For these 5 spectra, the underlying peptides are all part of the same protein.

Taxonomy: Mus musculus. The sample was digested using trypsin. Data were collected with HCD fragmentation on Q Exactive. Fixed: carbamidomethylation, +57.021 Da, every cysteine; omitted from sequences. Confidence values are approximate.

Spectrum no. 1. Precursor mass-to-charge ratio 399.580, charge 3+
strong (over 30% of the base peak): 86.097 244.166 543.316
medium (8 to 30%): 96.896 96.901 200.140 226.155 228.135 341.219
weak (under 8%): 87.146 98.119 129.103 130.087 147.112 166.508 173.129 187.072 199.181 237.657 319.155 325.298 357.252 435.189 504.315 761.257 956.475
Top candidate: NILLSIGELPK [99%]
Peak identities: immonium L/I 86.097, y2 244.166, y5 543.316, a2 200.140, b3 341.219, b2 228.135, y2-H2O 226.155, y3 357.252, y1 147.112, y1-H2O 129.103, y1-NH3 130.087, GE internal 187.072

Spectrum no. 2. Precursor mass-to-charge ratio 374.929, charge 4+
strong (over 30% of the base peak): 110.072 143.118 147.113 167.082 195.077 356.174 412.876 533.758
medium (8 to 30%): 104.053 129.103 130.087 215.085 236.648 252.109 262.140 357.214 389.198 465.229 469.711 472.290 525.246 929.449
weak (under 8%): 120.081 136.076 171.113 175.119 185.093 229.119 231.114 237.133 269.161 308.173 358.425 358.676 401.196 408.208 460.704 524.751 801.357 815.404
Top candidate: EMAVHNYDRFSK [99%]
Peak identities: y8²⁺ 533.758, y1 147.113, y8³⁺ 356.174, immonium H 110.072, AV-CO internal 143.118, y10³⁺ 412.876, y1-H2O 129.103, y1-NH3 130.087, y7²⁺ 465.229, y7 929.449, y9³⁺ 389.198, immonium M 104.053, y8-NH3²⁺ 525.246, HN internal 252.109, y6 815.404, immonium F 120.081, y4²⁺ 269.161, immonium Y 136.076, AVH internal 308.173, AV internal 171.113, y6²⁺ 408.208, y8-H2O²⁺ 524.751

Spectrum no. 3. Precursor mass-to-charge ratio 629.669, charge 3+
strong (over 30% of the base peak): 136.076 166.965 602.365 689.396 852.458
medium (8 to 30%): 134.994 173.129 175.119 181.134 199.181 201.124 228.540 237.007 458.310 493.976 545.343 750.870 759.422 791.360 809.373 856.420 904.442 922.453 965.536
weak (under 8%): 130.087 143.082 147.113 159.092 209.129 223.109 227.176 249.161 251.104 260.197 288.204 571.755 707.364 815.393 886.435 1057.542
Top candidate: AASTYSLDILYSGSGILR [99%]
Peak identities: y8 852.458, y7 689.396, immonium Y 136.076, y6 602.365, y5 545.343, SL-CO internal 173.129, y9 965.536, b8 809.373, b9-H2O 904.442, y1 175.119, b8-H2O 791.360, SL internal 201.124, y4 458.310, IL-CO internal 199.181, b9 922.453, b2 143.082, IL internal 227.176, y2 288.204, YS-CO internal 223.109, YS internal 251.104

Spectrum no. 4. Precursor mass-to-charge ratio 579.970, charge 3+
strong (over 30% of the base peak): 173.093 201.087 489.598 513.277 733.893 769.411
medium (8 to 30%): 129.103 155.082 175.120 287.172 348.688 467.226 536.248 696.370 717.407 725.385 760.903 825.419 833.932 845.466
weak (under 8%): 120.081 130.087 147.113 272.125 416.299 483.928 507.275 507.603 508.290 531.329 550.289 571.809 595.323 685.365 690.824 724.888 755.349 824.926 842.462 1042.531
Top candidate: AEAPLRQFETKYER [99%]
Peak identities: y12²⁺ 769.411, y11²⁺ 733.893, b2 201.087, a2 173.093, y12³⁺ 513.277, y11³⁺ 489.598, y13²⁺ 833.932, y3 467.226, y5 696.370, y5²⁺ 348.688, y1 175.120, y12-NH3²⁺ 760.903, y11-NH3²⁺ 725.385, y6 825.419, b3 272.125, y4 595.323, y10²⁺ 685.365, b9 1042.531, immonium F 120.081, y11-H2O²⁺ 724.888, y13-H2O²⁺ 824.926
Probably mixed in: GSGIQWDLRK, charge 2, m/z 580.32; its peaks: y1 147.113, y3 416.299, y4 531.329, y5 717.407, y6 845.466

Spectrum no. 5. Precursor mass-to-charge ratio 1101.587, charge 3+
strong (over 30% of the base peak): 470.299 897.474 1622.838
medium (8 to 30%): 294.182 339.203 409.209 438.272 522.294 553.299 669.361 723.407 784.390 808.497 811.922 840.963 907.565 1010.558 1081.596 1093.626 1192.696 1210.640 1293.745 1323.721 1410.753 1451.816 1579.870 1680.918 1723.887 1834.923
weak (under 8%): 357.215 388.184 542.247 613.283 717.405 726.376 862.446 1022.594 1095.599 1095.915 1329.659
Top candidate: KEVLPQLVDAVTSAQTPDSLEAILDFLDFK [99%]
Peak identities: y14 1622.838, b4 470.299, y7 897.474, b11 1192.696, y10 1210.640, y6 784.390, y9 1081.596, y14²⁺ 811.922, b16 1680.918, b8 907.565, y15 1723.887, y8 1010.558, b14 1451.816, y5 669.361, b16²⁺ 840.963, b10 1093.626, y2 294.182, y3 409.209, b12 1293.745, b15 1579.870, y12 1410.753, b7 808.497, y4 522.294, b3-H2O 339.203, y11 1323.721, VLPQ internal 438.272, PQLVD internal 553.299, y16-NH3 1834.923, PDSLE internal 542.247, b14-H2O²⁺ 717.405, p-NH3³⁺ 1095.915, PDSLEA internal 613.283, b9 1022.594, b3 357.215, TSAQ internal 388.184, y15²⁺ 862.446

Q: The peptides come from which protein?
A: Microsomal triglyceride transfer protein large subunit (Mttp, O08601).

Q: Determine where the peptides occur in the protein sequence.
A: KEVLPQLVDAVTSAQTPDSLEAILDFLDFK (353-382), NILLSIGELPK (558-568), EMAVHNYDRFSK (598-609), AASTYSLDILYSGSGILR (626-643), AEAPLRQFETKYER (832-845).

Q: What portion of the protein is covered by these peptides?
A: 85 of 894 residues; coverage 10%.